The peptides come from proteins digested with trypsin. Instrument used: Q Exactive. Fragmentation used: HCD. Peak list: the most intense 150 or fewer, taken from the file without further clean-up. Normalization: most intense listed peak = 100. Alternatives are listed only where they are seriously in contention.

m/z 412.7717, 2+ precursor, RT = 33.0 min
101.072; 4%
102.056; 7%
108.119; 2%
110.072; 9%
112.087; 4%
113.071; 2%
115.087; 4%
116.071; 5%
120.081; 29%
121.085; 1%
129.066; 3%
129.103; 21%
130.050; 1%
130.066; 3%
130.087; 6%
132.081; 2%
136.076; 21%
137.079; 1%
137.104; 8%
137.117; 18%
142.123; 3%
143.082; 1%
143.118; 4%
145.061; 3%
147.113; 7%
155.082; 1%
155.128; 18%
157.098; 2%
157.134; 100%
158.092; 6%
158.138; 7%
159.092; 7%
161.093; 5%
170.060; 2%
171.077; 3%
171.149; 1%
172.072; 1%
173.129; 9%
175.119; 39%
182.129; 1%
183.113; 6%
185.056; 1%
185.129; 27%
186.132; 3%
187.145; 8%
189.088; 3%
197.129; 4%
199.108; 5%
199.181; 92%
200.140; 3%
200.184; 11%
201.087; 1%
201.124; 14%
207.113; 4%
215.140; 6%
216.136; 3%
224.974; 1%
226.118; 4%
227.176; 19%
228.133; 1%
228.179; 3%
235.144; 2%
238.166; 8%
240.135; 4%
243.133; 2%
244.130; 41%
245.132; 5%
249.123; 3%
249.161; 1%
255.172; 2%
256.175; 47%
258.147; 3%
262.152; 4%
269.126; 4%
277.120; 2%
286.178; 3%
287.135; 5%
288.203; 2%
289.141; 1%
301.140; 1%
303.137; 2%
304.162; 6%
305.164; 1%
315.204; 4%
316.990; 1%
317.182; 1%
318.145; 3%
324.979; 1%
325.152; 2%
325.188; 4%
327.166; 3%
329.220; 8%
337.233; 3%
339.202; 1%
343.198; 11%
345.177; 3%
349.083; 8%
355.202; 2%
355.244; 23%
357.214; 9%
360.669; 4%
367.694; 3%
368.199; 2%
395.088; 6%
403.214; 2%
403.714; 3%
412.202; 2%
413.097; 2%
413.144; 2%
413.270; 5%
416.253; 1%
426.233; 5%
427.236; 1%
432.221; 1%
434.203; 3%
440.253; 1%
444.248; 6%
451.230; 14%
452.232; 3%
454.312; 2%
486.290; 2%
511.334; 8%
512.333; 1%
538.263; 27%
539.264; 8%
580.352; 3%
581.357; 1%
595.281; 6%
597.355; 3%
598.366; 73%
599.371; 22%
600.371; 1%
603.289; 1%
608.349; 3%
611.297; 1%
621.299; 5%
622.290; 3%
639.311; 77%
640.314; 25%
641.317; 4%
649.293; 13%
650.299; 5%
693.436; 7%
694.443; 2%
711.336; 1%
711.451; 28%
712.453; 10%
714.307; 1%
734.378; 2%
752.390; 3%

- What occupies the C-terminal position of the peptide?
  K, that is, lysine.

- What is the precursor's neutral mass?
  Applying (m/z − 1.00728) × 2 yields 823.529 Da.

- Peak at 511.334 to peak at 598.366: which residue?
  A difference of 87.032 is observed; it matches serine (S), residue mass 87.032.

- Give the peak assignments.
  155.128 (y(1)+ +K[Label:13C(6)15N(2)]); 256.175 (y(2)+ +T); 355.244 (y(3)+ +V); 454.312 (y(4)+ +V); 511.334 (y(5)+ +G); 598.366 (y(6)+ +S); 711.451 (y(7)+ +L); 227.176 (b(2)+ +IL); 137.117 (y(1)-H2O+); 238.166 (y(2)-H2O+); 337.233 (y(3)-H2O+); 580.352 (y(6)-H2O+); 693.436 (y(7)-H2O+); 199.181 (a(2)+); 226.118 (internal SGV-H2O); 240.135 (internal LSG-H2O); 244.130 (internal SGV); 258.147 (internal LSG); 343.198 (internal SGVV); 357.214 (internal LSGV); 200.184 (a(2)+ iso1); 228.179 (b(2)+ iso1); 245.132 (internal SGV iso1); 512.333 (y(5)+ iso1); 581.357 (y(6)-H2O+ iso1); 599.371 (y(6)+ iso1); 600.371 (y(6)+ iso2); 694.443 (y(7)-H2O+ iso1); 712.453 (y(7)+ iso1)

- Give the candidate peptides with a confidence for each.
  ILSGVVTK[Label:13C(6)15N(2)], probability 99%

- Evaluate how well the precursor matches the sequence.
  The theoretical m/z is 412.7702, which gives an error of +3.6 ppm.

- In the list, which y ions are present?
  y1, y2, y3, y4, y5, y6 and y7.

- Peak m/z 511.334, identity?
  mz=511.334; ion=y(5)+; description=the last 5 residues (GVVTK), charge 1+